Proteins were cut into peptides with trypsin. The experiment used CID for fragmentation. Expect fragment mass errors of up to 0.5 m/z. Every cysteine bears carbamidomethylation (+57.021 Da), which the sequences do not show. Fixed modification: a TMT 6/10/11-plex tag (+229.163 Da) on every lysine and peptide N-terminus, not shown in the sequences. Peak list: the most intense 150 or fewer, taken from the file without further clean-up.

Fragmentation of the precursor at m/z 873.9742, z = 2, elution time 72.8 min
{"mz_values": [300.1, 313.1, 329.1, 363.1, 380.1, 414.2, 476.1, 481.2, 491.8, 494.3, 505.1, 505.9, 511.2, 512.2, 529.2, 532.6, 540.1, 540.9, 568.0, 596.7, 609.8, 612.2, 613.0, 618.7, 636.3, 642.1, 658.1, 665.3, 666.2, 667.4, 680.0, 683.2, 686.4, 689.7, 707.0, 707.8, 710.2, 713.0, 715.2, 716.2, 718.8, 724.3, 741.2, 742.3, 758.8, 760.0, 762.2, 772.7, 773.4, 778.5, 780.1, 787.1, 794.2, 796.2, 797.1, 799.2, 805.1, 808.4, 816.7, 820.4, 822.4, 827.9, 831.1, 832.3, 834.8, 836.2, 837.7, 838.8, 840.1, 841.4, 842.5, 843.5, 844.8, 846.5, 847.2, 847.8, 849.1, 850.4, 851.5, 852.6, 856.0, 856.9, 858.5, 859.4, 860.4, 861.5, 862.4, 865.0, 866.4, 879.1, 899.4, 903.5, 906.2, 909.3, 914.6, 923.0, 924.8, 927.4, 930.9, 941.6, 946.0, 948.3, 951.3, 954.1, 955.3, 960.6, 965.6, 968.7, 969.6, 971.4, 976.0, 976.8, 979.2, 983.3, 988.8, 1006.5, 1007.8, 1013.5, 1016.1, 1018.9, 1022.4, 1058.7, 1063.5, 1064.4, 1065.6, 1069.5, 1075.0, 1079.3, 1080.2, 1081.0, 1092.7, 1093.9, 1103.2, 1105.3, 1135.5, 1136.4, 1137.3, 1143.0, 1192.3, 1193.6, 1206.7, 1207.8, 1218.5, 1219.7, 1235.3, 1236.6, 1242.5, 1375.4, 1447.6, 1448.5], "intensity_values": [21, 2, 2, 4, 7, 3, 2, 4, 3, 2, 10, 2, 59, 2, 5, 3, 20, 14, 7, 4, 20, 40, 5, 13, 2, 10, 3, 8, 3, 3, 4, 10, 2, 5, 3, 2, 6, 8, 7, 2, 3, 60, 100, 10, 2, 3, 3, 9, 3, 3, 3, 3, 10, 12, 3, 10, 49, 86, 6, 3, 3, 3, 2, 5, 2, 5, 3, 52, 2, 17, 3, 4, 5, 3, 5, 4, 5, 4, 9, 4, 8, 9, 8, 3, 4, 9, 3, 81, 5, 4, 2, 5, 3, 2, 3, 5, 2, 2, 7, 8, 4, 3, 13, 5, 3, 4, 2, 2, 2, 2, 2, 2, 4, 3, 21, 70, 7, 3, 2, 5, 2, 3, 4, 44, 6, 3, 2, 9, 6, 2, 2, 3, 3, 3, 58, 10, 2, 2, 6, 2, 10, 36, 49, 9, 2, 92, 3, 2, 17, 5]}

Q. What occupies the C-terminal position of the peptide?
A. L/I = leucine or isoleucine.

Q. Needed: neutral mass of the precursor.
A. 1745.934 Da = 2 × (m/z − 1.00728).

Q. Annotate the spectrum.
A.
m/z 300.1: y3 +PAL
m/z 414.2: y4 +N
m/z 511.2: y5 +P
m/z 612.2: y6 +T
m/z 683.2: y7 +A
m/z 796.2: y8 +L
m/z 1006.5: y10 +PL
m/z 505.1: b2 +CD
m/z 642.1: b3 +H
m/z 741.2: b4 +V
m/z 951.3: b6 +PL
m/z 1064.4: b7 +L
m/z 1135.5: b8 +A
m/z 1236.6: b9 +T
m/z 618.7: b9(2+)
m/z 1447.6: b11 +PN
m/z 724.3: b11(2+)
m/z 808.4: b13(2+) +PA
m/z 1218.5: b9-H2O
m/z 865.0: precursor-H2O(2+)
m/z 512.2: y5 13C
m/z 613.0: y6 13C
m/z 742.3: b4 13C
m/z 797.1: y8 13C
m/z 1136.4: b8 13C
m/z 1219.7: b9-H2O 13C
m/z 1448.5: b11 13C

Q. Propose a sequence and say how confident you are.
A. CDHVPLLATPNPAL (99%)

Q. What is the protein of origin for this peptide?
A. Solute carrier family 22 member 17 (Slc22a17, Q9D9E0), residues 388 to 401.

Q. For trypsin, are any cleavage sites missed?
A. None were missed.